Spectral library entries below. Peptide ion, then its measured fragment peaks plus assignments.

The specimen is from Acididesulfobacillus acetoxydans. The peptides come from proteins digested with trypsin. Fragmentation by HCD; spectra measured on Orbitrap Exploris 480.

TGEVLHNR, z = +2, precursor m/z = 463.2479
<peak mz="110.072" i="0.142"/> (H immonium)
<peak mz="129.103" i="1.000"/>
<peak mz="129.115" i="0.066"/> (R immonium)
<peak mz="131.108" i="0.056"/>
<peak mz="131.591" i="0.046"/>
<peak mz="143.211" i="0.051"/>
<peak mz="159.078" i="0.075"/> (b2)
<peak mz="175.120" i="0.145"/> (y1)
<peak mz="200.142" i="0.093"/>
<peak mz="234.148" i="0.062"/>
<peak mz="235.150" i="0.081"/>
<peak mz="288.121" i="0.076"/> (b3)
<peak mz="303.186" i="0.046"/>
<peak mz="330.188" i="0.070"/>
<peak mz="426.225" i="0.154"/> (y3)
<peak mz="454.244" i="0.132"/> (precursor-H2O++)
<peak mz="468.270" i="0.066"/>
<peak mz="483.452" i="0.053"/>
<peak mz="492.259" i="0.075"/>
<peak mz="493.260" i="0.123"/>
<peak mz="494.264" i="0.200"/>
<peak mz="539.307" i="0.150"/> (y4)
<peak mz="594.313" i="0.059"/>
<peak mz="595.313" i="0.230"/>
<peak mz="638.372" i="0.092"/> (y5)
<peak mz="706.344" i="0.091"/>
<peak mz="707.348" i="0.098"/>
<peak mz="723.349" i="0.198"/>
<peak mz="724.354" i="0.414"/>
<peak mz="725.357" i="0.652"/>
<peak mz="767.426" i="0.052"/> (y6)
<peak mz="824.444" i="0.064"/> (y7)
Match confidence: almost certain

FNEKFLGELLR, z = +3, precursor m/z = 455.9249
<peak mz="102.056" i="0.054"/> (E immonium)
<peak mz="120.081" i="1.000"/> (F immonium)
<peak mz="129.103" i="0.209"/>
<peak mz="132.688" i="0.050"/>
<peak mz="136.841" i="0.040"/>
<peak mz="137.743" i="0.045"/>
<peak mz="175.120" i="0.151"/> (y1)
<peak mz="205.116" i="0.039"/>
<peak mz="215.140" i="0.055"/> (int(EL-CO))
<peak mz="217.098" i="0.086"/>
<peak mz="240.136" i="0.094"/> (int(EK-H2O))
<peak mz="243.135" i="0.054"/> (int(EL))
<peak mz="258.148" i="0.066"/> (int(EK))
<peak mz="262.119" i="0.056"/> (b2)
<peak mz="283.872" i="0.038"/>
<peak mz="288.206" i="0.092"/> (y2)
<peak mz="401.289" i="0.206"/> (y3)
<peak mz="450.235" i="0.153"/>
<peak mz="488.804" i="0.093"/>
<peak mz="519.255" i="0.062"/> (b4)
<peak mz="530.328" i="0.098"/> (y4)
<peak mz="552.821" i="0.045"/> (y9++)
<peak mz="587.355" i="0.571"/> (y5)
<peak mz="609.848" i="0.096"/> (y10++)
<peak mz="666.322" i="0.054"/> (b5)
<peak mz="700.438" i="0.246"/> (y6)
<peak mz="802.405" i="0.098"/>
<peak mz="847.506" i="0.248"/> (y7)
<peak mz="1305.015" i="0.045"/>
Match confidence: almost certain

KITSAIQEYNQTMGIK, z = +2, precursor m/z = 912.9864
<peak mz="101.445" i="0.111"/>
<peak mz="101.501" i="0.093"/>
<peak mz="129.092" i="0.096"/>
<peak mz="129.103" i="1.000"/> (y1-H2O)
<peak mz="130.087" i="0.096"/> (y1-NH3)
<peak mz="147.114" i="0.224"/> (y1)
<peak mz="185.130" i="0.110"/> (int(AI))
<peak mz="197.166" i="0.196"/>
<peak mz="227.227" i="0.085"/>
<peak mz="242.188" i="0.145"/> (b2)
<peak mz="260.126" i="0.146"/> (int(TSA))
<peak mz="317.223" i="0.217"/> (y3)
<peak mz="341.651" i="0.075"/>
<peak mz="343.239" i="0.103"/> (b3)
<peak mz="345.215" i="0.119"/>
<peak mz="373.210" i="0.123"/> (int(ITSA))
<peak mz="430.266" i="0.103"/> (b4)
<peak mz="448.257" i="0.119"/> (y4)
<peak mz="501.305" i="0.236"/> (b5)
<peak mz="549.309" i="0.183"/> (y5)
<peak mz="586.396" i="0.204"/> (a6)
<peak mz="614.390" i="0.267"/> (b6)
<peak mz="677.373" i="0.116"/> (y6)
<peak mz="791.415" i="0.210"/> (y7)
<peak mz="792.429" i="0.111"/>
<peak mz="824.562" i="0.094"/>
<peak mz="835.735" i="0.092"/>
<peak mz="871.494" i="0.108"/> (b8)
<peak mz="881.932" i="0.122"/>
<peak mz="882.450" i="0.109"/>
<peak mz="887.424" i="0.154"/>
<peak mz="903.988" i="0.164"/> (precursor-H2O++)
<peak mz="904.474" i="0.331"/> (precursor-NH3++)
<peak mz="905.451" i="0.109"/>
<peak mz="954.480" i="0.393"/> (y8)
<peak mz="1083.517" i="0.349"/> (y9)
<peak mz="1117.564" i="0.143"/>
<peak mz="1194.569" i="0.288"/> (y10-NH3)
<peak mz="1211.578" i="0.675"/> (y10)
<peak mz="1324.669" i="0.312"/> (y11)
<peak mz="1395.693" i="0.263"/> (y12)
<peak mz="1482.718" i="0.213"/> (y13)
<peak mz="1549.703" i="0.097"/>
<peak mz="1565.770" i="0.163"/> (b14)
<peak mz="1583.798" i="0.336"/> (y14)
<peak mz="1584.768" i="0.454"/>
Match confidence: almost certain

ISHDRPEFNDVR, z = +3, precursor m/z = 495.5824
<peak mz="110.072" i="0.139"/> (H immonium)
<peak mz="112.088" i="0.011"/> (R-NH3 immonium)
<peak mz="116.072" i="0.013"/>
<peak mz="120.081" i="0.032"/> (F immonium)
<peak mz="129.103" i="0.036"/>
<peak mz="142.099" i="0.012"/>
<peak mz="158.094" i="0.019"/> (y1-NH3)
<peak mz="173.129" i="0.084"/> (a2)
<peak mz="175.120" i="0.113"/> (y1)
<peak mz="197.104" i="0.018"/> (int(SH-CO))
<peak mz="201.124" i="0.054"/> (b2)
<peak mz="208.073" i="0.016"/>
<peak mz="225.099" i="0.078"/> (int(SH))
<peak mz="253.094" i="0.022"/> (int(HD))
<peak mz="257.161" i="0.028"/> (y2-NH3)
<peak mz="274.189" i="1.000"/> (y2)
<peak mz="302.162" i="0.012"/>
<peak mz="320.174" i="0.018"/> (b3-H2O)
<peak mz="338.185" i="0.014"/> (b3)
<peak mz="340.127" i="0.011"/> (int(SHD))
<peak mz="389.215" i="0.012"/> (y3)
<peak mz="392.175" i="0.011"/>
<peak mz="409.197" i="0.018"/> (int(HDR))
<peak mz="423.203" i="0.011"/>
<peak mz="428.877" i="0.395"/> (y10+++)
<peak mz="431.253" i="0.013"/>
<peak mz="435.199" i="0.015"/> (b4-H2O)
<peak mz="446.207" i="0.019"/>
<peak mz="448.707" i="0.017"/>
<peak mz="451.883" i="0.055"/>
<peak mz="457.887" i="0.346"/> (y11+++)
<peak mz="480.713" i="0.012"/>
<peak mz="483.577" i="0.015"/>
<peak mz="486.774" i="0.011"/>
<peak mz="489.576" i="0.028"/> (precursor-H2O+++)
<peak mz="492.223" i="0.017"/>
<peak mz="497.707" i="0.016"/>
<peak mz="503.260" i="0.018"/> (y4)
<peak mz="506.220" i="0.289"/>
<peak mz="516.768" i="0.107"/> (y8++)
<peak mz="532.217" i="0.015"/>
<peak mz="540.732" i="0.037"/>
<peak mz="541.226" i="0.031"/>
<peak mz="549.736" i="0.201"/>
<peak mz="554.729" i="0.011"/>
<peak mz="565.770" i="0.013"/> (y9-NH3++)
<peak mz="574.281" i="0.267"/> (y9++)
<peak mz="597.274" i="0.015"/> (b10-H2O++)
<peak mz="603.246" i="0.013"/> (int(PEFND))
<peak mz="606.276" i="0.068"/> (b10++)
<peak mz="634.294" i="0.031"/> (y10-NH3++)
<peak mz="642.811" i="0.290"/> (y10++)
<peak mz="650.330" i="0.044"/> (y5)
<peak mz="677.323" i="0.069"/> (y11-H2O++)
<peak mz="677.818" i="0.080"/> (y11-NH3++)
<peak mz="686.327" i="0.617"/> (y11++)
<peak mz="722.319" i="0.015"/>
<peak mz="759.345" i="0.059"/>
<peak mz="874.373" i="0.141"/>
<peak mz="876.421" i="0.078"/> (y7)
<peak mz="1011.433" i="0.120"/>
<peak mz="1080.442" i="0.019"/>
<peak mz="1098.464" i="0.214"/>
<peak mz="1130.528" i="0.016"/> (y9-NH3)
Match confidence: almost certain

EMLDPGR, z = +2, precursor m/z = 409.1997
<peak mz="102.056" i="0.042"/> (a1)
<peak mz="104.054" i="0.033"/> (M immonium)
<peak mz="110.072" i="0.102"/>
<peak mz="112.088" i="0.032"/> (R-NH3 immonium)
<peak mz="120.082" i="0.048"/>
<peak mz="129.103" i="0.174"/>
<peak mz="130.087" i="0.062"/>
<peak mz="136.076" i="0.664"/>
<peak mz="141.067" i="0.041"/>
<peak mz="147.114" i="0.070"/>
<peak mz="158.094" i="0.041"/> (y1-NH3)
<peak mz="159.078" i="0.035"/>
<peak mz="165.102" i="0.028"/>
<peak mz="167.082" i="0.139"/>
<peak mz="175.120" i="0.387"/> (y1)
<peak mz="185.092" i="0.096"/>
<peak mz="187.072" i="0.040"/>
<peak mz="201.126" i="0.047"/>
<peak mz="217.138" i="0.029"/>
<peak mz="229.120" i="0.079"/>
<peak mz="232.144" i="0.036"/> (y2)
<peak mz="233.096" i="0.139"/> (a2)
<peak mz="243.080" i="0.038"/> (b2-H2O)
<peak mz="254.151" i="0.099"/>
<peak mz="261.093" i="0.056"/> (b2)
<peak mz="273.122" i="0.030"/>
<peak mz="282.147" i="0.030"/>
<peak mz="287.641" i="0.105"/>
<peak mz="290.149" i="0.054"/>
<peak mz="299.140" i="0.219"/>
<peak mz="312.169" i="0.044"/> (y3-NH3)
<peak mz="325.192" i="0.038"/>
<peak mz="329.195" i="1.000"/> (y3)
<peak mz="329.245" i="0.041"/>
<peak mz="345.154" i="0.047"/>
<peak mz="356.167" i="0.031"/> (b3-H2O)
<peak mz="364.125" i="0.032"/>
<peak mz="399.737" i="0.038"/>
<peak mz="400.668" i="0.152"/>
<peak mz="421.188" i="0.055"/>
<peak mz="427.292" i="0.037"/>
<peak mz="437.216" i="0.136"/>
<peak mz="444.222" i="0.149"/> (y4)
<peak mz="445.231" i="0.033"/>
<peak mz="459.233" i="0.029"/>
<peak mz="466.241" i="0.165"/>
<peak mz="469.782" i="0.084"/>
<peak mz="470.807" i="0.124"/>
<peak mz="483.777" i="0.114"/>
<peak mz="490.267" i="0.041"/>
<peak mz="492.226" i="0.476"/>
<peak mz="497.324" i="0.032"/>
<peak mz="498.328" i="0.033"/>
<peak mz="520.340" i="0.097"/>
<peak mz="526.329" i="0.134"/>
<peak mz="526.824" i="0.105"/>
<peak mz="540.323" i="0.061"/>
<peak mz="557.306" i="0.192"/> (y5)
<peak mz="558.302" i="0.036"/>
<peak mz="569.364" i="0.041"/>
<peak mz="574.273" i="0.039"/>
<peak mz="577.859" i="0.087"/>
<peak mz="653.327" i="0.058"/>
<peak mz="655.288" i="0.259"/>
Match confidence: almost certain

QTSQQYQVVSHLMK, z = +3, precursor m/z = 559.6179
<peak mz="101.072" i="0.346"/> (a1)
<peak mz="110.072" i="0.316"/> (H immonium)
<peak mz="120.081" i="0.593"/>
<peak mz="129.103" i="0.668"/> (y1-H2O)
<peak mz="130.087" i="0.162"/> (y1-NH3)
<peak mz="136.076" i="1.000"/> (Y immonium)
<peak mz="140.071" i="0.151"/>
<peak mz="147.114" i="0.220"/> (y1)
<peak mz="175.119" i="0.096"/>
<peak mz="185.093" i="0.102"/>
<peak mz="185.166" i="0.250"/>
<peak mz="203.122" i="0.115"/>
<peak mz="215.140" i="0.127"/>
<peak mz="216.100" i="0.154"/> (int(SQ))
<peak mz="233.130" i="0.125"/>
<peak mz="240.135" i="0.084"/>
<peak mz="243.134" i="0.085"/>
<peak mz="244.167" i="0.091"/>
<peak mz="261.125" i="0.135"/> (y2-NH3)
<peak mz="284.173" i="0.118"/>
<peak mz="292.133" i="0.158"/> (int(QY))
<peak mz="338.180" i="0.082"/>
<peak mz="357.178" i="0.081"/>
<peak mz="357.700" i="0.081"/> (y6++)
<peak mz="375.137" i="0.101"/>
<peak mz="403.173" i="0.085"/>
<peak mz="420.213" i="0.095"/>
<peak mz="427.195" i="0.090"/> (b4-H2O)
<peak mz="437.254" i="0.097"/> (int(VSHL))
<peak mz="445.208" i="0.103"/> (b4)
<peak mz="446.172" i="0.088"/>
<peak mz="447.238" i="0.080"/>
<peak mz="462.251" i="0.083"/>
<peak mz="462.758" i="0.169"/> (y8-NH3++)
<peak mz="466.736" i="0.158"/>
<peak mz="471.275" i="0.096"/> (y8++)
<peak mz="485.273" i="0.117"/>
<peak mz="528.304" i="0.113"/> (y4)
<peak mz="535.277" i="0.086"/>
<peak mz="550.796" i="0.104"/>
<peak mz="553.622" i="0.099"/> (precursor-H2O+++)
<peak mz="555.256" i="0.270"/> (b5-H2O)
<peak mz="556.240" i="0.134"/> (b5-NH3)
<peak mz="573.268" i="0.210"/> (b5)
<peak mz="598.358" i="0.204"/>
<peak mz="607.818" i="0.130"/> (y10-H2O++)
<peak mz="615.332" i="0.488"/> (y5)
<peak mz="665.356" i="0.090"/>
<peak mz="667.340" i="0.105"/>
<peak mz="672.352" i="0.184"/> (y11-NH3++)
<peak mz="714.396" i="0.641"/> (y6)
<peak mz="717.435" i="0.094"/>
<peak mz="718.314" i="0.099"/> (b6-H2O)
<peak mz="745.430" i="0.264"/>
<peak mz="813.471" i="0.445"/> (y7)
<peak mz="835.414" i="0.138"/>
<peak mz="887.481" i="0.108"/>
<peak mz="904.498" i="0.104"/>
<peak mz="905.516" i="0.299"/>
<peak mz="924.498" i="0.120"/> (y8-NH3)
<peak mz="932.473" i="0.261"/>
<peak mz="939.546" i="0.088"/>
<peak mz="941.531" i="0.141"/> (y8)
<peak mz="1257.732" i="0.084"/>
Match confidence: highly likely